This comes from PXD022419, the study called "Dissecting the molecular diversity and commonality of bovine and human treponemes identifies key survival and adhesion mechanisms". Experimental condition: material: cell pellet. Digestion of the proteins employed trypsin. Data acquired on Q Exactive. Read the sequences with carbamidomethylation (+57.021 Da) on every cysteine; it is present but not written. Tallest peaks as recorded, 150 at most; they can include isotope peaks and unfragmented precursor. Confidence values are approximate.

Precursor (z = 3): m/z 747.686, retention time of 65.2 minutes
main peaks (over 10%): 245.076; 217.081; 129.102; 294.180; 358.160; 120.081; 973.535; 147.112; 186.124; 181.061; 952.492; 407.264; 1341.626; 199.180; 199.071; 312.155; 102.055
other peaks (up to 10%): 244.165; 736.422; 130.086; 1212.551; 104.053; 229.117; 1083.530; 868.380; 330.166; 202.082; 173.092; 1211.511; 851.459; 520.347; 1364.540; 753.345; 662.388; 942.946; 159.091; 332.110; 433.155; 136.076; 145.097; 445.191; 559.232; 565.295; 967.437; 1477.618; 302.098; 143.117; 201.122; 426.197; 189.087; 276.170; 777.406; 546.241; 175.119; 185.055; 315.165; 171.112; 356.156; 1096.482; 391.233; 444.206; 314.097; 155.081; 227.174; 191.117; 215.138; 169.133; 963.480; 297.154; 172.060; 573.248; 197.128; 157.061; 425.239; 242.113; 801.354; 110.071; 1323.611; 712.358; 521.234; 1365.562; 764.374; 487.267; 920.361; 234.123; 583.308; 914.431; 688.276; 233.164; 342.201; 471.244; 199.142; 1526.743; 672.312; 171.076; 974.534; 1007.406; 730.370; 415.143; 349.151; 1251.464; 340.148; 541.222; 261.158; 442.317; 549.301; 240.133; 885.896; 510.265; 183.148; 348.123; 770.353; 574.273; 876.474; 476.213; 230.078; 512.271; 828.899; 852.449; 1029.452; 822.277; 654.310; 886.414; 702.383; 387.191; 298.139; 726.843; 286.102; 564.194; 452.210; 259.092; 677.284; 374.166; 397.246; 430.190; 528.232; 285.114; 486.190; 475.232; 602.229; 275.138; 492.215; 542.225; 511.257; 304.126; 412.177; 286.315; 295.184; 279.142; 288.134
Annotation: 147.11 y1 | 294.18 y2 | 407.26 y3 | 520.35 y4 | 736.42 y6 | 952.49 y8 | 1083.53 y9 | 1341.63 y11 | 1526.74 y13 | 245.08 b2 | 358.16 b3 | 471.24 b4 | 129.10 y1-H2O | 130.09 y1-NH3 | 276.17 y2-H2O | 1323.61 y11-H2O | 726.84 y12-NH3^2+ | 340.15 b3-H2O | 217.08 a2 | 330.17 a3 | 186.12 int. GK | 199.18 int. LI-CO | 201.12 int. ID-CO | 227.17 int. LI | 229.12 int. ID | 233.16 int. IF-CO | 259.09 int. EE | 261.16 int. IF | 297.15 int. EGK-H2O | 302.10 int. DEG | 314.10 int. DSE-H2O | 315.17 int. EGK | 332.11 int. DSE | 342.20 int. LID | 348.12 int. MTD | 430.19 int. DEGK | 433.16 int. TDSE | 444.21 int. EGKE | 445.19 int. DSEI | 102.06 imm. E | 104.05 imm. M | 120.08 imm. F | 295.18 y2 isotope
Candidates, best first: {"DELIDEGKEEMTDSEIIFK": "very strong, 99%"}
Mods: none
Chemical formula: C96H153N21O38S
Cleavages seen: 12 of 18
Protein: Cytoplasmic filament protein A (HMPREF9195_01618, A0AA87TEN0)
Stretches of unproven order: D1-E2, D5-E6, G7-K8, T12-D13, S14-E15